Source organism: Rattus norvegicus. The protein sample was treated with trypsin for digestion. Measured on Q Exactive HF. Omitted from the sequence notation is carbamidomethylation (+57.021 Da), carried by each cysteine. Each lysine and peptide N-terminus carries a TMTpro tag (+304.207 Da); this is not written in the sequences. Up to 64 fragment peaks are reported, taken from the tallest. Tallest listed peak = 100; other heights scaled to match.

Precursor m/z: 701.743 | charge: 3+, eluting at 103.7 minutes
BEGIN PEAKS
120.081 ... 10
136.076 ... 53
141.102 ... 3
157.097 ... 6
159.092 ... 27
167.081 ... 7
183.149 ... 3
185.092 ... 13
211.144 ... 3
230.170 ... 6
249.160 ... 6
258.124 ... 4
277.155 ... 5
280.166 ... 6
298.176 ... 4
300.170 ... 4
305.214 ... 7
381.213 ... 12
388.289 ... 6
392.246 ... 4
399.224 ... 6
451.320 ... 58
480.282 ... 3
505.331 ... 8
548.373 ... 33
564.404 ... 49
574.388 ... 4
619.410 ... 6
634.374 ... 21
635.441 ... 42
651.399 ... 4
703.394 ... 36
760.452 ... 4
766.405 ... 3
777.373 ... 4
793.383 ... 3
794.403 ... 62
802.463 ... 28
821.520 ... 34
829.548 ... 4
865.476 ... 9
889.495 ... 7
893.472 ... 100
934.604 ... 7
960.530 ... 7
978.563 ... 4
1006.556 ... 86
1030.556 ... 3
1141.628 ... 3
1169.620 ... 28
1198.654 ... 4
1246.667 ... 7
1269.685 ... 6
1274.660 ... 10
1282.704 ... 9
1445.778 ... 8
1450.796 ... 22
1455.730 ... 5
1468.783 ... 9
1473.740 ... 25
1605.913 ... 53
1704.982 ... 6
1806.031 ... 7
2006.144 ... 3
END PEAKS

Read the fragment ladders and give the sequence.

Precursor neutral mass is 2102.207 Da (m/z 701.743, charge state 3+).

Take water plus a proton (19.018) as the start and read the y series from the C-terminus:
y1 451.320: +432.302 = K(+304.21)
y2 564.404: +113.084 = L/I
y3 635.441: +71.037 = A
y4 821.520: +186.079 = W
y5 934.604: +113.084 = L/I
Whole peptide (MH+) minus the last y ion: 1168.61 = a gap that this step does not resolve

The b series is read from the N-terminus and starts from a proton (1.007):
b1 392.246: +391.239 = S with the terminal +304.21
b2 505.331: +113.085 = L/I
b3 634.374: +129.043 = E
b4 794.403: +160.029 = C(+57.02)
b5 893.472: +99.069 = V
b6 1006.556: +113.084 = L/I
b7 1169.620: +163.064 = Y
b8 1282.704: +113.084 = L/I
b9 1468.783: +186.079 = W
From: last b ion; to: whole peptide (MH+ - H2O); difference: 616.42 = a gap that this step does not resolve

The peptide in the match is SIECVLYLWALK, at 2102.210 Da by calculation. The mass differences alone cannot distinguish L from I.

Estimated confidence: confident
Peak identities:
- y1, 451.320
- y2, 564.404
- y3, 635.441
- y4, 821.520
- y5, 934.604
- b1, 392.246
- b2, 505.331
- b3, 634.374
- b4, 794.403
- b5, 893.472
- b6, 1006.556
- b7, 1169.620
- b8, 1282.704
- b9, 1468.783
- a4, 766.405
- a5, 865.476
- a6, 978.563
- a7, 1141.628
- internal-LY-28, 249.160
- internal-WA, 258.124
- internal-LY, 277.155
- internal-LW, 300.170
- imm. Y, 136.076
- imm. W, 159.092
- tag ion, 305.214